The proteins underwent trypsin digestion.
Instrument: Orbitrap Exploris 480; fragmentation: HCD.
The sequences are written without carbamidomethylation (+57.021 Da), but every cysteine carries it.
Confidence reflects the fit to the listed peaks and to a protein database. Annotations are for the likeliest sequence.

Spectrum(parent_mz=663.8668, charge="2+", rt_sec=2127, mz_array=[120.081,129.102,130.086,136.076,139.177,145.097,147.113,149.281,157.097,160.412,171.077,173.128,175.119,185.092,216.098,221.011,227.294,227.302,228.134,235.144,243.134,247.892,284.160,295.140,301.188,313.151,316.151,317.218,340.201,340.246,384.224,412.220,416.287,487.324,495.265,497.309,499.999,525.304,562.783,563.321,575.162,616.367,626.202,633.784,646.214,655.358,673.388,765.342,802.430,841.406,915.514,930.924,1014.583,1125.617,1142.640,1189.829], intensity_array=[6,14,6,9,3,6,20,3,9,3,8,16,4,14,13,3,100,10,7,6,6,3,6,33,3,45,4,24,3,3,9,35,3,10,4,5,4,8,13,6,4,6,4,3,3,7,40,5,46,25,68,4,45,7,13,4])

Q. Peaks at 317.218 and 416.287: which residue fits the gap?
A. A gap of 99.069 fits valine (V), residue mass 99.068.

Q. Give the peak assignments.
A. y1-H2O at 129.102, y1-NH3 at 130.086, y1 at 147.113, a2 at 157.097, b2 at 185.092, internal-SQ at 216.098, internal-QV at 228.134, internal-LE at 243.134, b3-H2O at 295.140, b3 at 313.151, y3 at 317.218, a4 at 384.224, b4 at 412.220, y4 at 416.287, y5 at 487.324, a5 at 497.309, b5 at 525.304, y6 at 616.367, precursor-NH3 2+ at 655.358, y7 at 673.388, y8 at 802.430, y9 at 915.514, y10 at 1014.583, y11-NH3 at 1125.617, y11 at 1142.640

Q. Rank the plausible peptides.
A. PSQVLEGEAVGIK
ID confidence: very high

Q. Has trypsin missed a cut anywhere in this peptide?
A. The peptide contains none.

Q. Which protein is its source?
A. Integrin alpha-7 (ITGA7, Q13683), residues 469 to 481.